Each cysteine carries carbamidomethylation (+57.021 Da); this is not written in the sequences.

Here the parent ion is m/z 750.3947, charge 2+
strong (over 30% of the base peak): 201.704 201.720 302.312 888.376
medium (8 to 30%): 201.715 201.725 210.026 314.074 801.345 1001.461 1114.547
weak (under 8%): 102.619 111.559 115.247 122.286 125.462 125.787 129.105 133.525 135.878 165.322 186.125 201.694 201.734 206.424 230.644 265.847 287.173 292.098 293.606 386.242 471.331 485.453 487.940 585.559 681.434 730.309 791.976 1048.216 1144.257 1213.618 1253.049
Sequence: GKTVLISAHGNSCR (high, 99%)
Cleavages seen: 7 of 13
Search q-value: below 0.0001
Residues whose order the peaks leave open: G1-K2, H9-R14
Fragment assignments:
mz,ion
730.31,y6
801.35,y7
888.38,y8
1001.46,y9
1114.55,y10
1213.62,y11
186.13,b2
287.17,b3
386.24,b4
681.43,b7-H2O

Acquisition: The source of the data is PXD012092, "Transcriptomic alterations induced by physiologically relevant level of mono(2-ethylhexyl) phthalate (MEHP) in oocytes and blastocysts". Source organism: Bos taurus. Sample conditions: material: in vitro matured oocytes (pool of 200). The digestion used trypsin. Acquired on Q Exactive.